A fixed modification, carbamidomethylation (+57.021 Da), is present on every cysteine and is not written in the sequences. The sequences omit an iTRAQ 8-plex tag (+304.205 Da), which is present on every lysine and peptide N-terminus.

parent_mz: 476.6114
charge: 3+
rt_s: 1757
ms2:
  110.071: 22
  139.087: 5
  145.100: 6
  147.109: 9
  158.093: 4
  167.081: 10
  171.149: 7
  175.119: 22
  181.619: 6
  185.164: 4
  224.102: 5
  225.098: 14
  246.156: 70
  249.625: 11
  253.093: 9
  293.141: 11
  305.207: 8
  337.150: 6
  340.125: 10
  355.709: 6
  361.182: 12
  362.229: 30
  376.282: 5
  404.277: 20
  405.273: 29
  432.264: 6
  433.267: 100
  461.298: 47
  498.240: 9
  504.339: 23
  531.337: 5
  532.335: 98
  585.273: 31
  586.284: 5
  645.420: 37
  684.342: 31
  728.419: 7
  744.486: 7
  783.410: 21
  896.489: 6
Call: GAVIVVSHDAR
Estimated probability: 99%
Not ruled out: none found
Chemical formula: C55[13C]7H106N19[15N]O18
Mass error: -5.3 ppm
Intensity explained: 78%
What each peak is:
mz,ion
433.267,b2
532.335,b3
246.156,y2
645.420,b4
684.342,y6
585.273,y5
362.229,b1
405.273,a2
504.339,a3
110.071,Imm-H
175.119,y1
783.410,y7
225.098,internal SH
361.182,y3
293.141,y5 2+
249.625,y4 2+
340.125,internal SHD
498.240,y4
253.093,internal HD
744.486,b5
896.489,y8
158.093,y1-NH3

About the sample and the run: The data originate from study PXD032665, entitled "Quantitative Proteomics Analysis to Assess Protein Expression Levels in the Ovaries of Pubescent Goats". organism=Capra hircus. Recorded for this sample: strain: Anhui white goat; material: ovary; itraq mix: prepubertal and pubertal ovaries. enzyme=trypsin. The instrument in this experiment was Q Exactive HF.